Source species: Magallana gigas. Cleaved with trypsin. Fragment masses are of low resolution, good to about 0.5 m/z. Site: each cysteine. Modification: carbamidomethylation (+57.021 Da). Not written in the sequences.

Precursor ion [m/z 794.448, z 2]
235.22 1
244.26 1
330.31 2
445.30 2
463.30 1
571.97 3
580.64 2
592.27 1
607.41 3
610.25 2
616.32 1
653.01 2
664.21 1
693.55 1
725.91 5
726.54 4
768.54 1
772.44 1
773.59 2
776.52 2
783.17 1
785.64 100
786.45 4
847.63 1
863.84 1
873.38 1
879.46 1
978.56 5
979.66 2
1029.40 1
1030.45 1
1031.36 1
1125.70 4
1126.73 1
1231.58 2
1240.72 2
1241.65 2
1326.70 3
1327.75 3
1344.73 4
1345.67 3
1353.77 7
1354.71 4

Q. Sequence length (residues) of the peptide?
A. 15 amino acid residues.

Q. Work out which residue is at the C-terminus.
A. The residue is lysine (K).

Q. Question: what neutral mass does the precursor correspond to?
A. It comes to 1586.881 Da, via (m/z − 1.00728) × 2.

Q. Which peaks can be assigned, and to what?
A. y10 978.56, y11 +F 1125.70, y12 +D 1240.72, y13 +I 1353.77, y14++ +P 725.91, b8 879.46, b13 1344.73, b13-H2O 1326.70, b13-NH3 1327.75, precursor-H2O++ 785.64, y10 M+1 979.66, y11 M+1 1126.73, y12 M+1 1241.65, b13 M+1 1345.67, y13 M+1 1354.71

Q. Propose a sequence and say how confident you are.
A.
1) HPIDFPTAPALAIPK [99%]

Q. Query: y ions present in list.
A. y10, y11, y12, y13 and y14.